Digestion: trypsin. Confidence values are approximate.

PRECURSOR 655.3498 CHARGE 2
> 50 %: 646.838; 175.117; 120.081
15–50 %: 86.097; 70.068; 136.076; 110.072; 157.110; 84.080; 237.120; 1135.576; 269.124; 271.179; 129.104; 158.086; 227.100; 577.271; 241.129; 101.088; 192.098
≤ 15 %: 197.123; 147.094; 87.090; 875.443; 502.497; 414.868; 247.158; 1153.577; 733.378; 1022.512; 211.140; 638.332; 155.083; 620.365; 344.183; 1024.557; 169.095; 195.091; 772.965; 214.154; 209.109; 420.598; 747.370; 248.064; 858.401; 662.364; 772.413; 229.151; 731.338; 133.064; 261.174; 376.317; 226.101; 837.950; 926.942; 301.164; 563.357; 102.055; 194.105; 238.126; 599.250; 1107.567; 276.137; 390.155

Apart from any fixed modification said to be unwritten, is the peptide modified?
The answer is no.

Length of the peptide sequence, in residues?
A total of 10 residues.

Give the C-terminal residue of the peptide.
The residue is arginine (R).

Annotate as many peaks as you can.
175.117 → y1
620.365 → y5
1024.557 → y8
1153.577 → y9
577.271 → b4
747.370 → b6
875.443 → b7
1022.512 → b8
1135.576 → b9
157.110 → y1-H2O
271.179 → y2-NH3
269.124 → b2-NH3
858.401 → b7-NH3
646.838 → parent-NH3++
276.137 → int. QF
86.097 → immonium L/I
102.055 → immonium E
120.081 → immonium F
136.076 → immonium Y

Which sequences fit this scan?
{"REYQLGQFLR": "very high"}

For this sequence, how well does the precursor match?
The expected m/z is 655.3542, making the error -6.7 ppm.